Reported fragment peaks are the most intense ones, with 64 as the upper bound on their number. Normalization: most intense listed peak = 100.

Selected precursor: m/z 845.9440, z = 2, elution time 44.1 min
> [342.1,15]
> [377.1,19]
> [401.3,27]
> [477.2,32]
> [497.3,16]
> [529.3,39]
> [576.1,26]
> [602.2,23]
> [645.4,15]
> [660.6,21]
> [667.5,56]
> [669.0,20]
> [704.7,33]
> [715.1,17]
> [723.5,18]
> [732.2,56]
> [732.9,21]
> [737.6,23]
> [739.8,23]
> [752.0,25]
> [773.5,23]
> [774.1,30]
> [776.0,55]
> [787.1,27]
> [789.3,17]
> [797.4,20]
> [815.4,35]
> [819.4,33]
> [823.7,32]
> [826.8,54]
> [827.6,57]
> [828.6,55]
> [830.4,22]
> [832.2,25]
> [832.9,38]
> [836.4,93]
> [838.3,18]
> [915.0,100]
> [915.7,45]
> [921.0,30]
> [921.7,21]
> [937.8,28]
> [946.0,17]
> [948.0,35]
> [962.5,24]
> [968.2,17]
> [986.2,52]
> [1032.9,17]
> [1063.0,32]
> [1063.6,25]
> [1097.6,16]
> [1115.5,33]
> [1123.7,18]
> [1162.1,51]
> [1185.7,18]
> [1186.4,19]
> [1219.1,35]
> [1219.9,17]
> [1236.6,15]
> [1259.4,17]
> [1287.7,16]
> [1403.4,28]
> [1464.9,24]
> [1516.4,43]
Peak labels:
  529.3 y5
  986.2 y10
  1115.5 y11
  1186.4 y12
  789.3 y15 2+
  342.1 b3
  576.1 b5
  776.0 b7
  948.0 b9
  1063.0 b10
  1162.1 b11
  1219.1 b12
  1403.4 b14
  1516.4 b15
  968.2 y10-H2O
Ranked matches:
#1 LLDYAEAGDN[Deamidated]VGALLR (prob. 0.98)
Modifications: deamidation on N10
Share of listed intensity explained: 26%
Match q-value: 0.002
Taxon: Trichococcus patagoniensis
Measured neutral mass: 1689.873 Da
Order taken from the database: L2-D3, G8-D9, A13-L14

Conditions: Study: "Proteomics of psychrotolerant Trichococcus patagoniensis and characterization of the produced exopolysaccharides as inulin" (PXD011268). Taxonomy: Trichococcus patagoniensis. The sample: strain: DSM 18806T; material: cells; treatment: growth at 30 °C; extract: French press lysate, in-gel tryptic digest; fraction: gel slice b. The peptides come from proteins digested with trypsin. Run on LTQ Orbitrap, fragmented with CID. Fragment masses are of low resolution, good to about 0.5 m/z.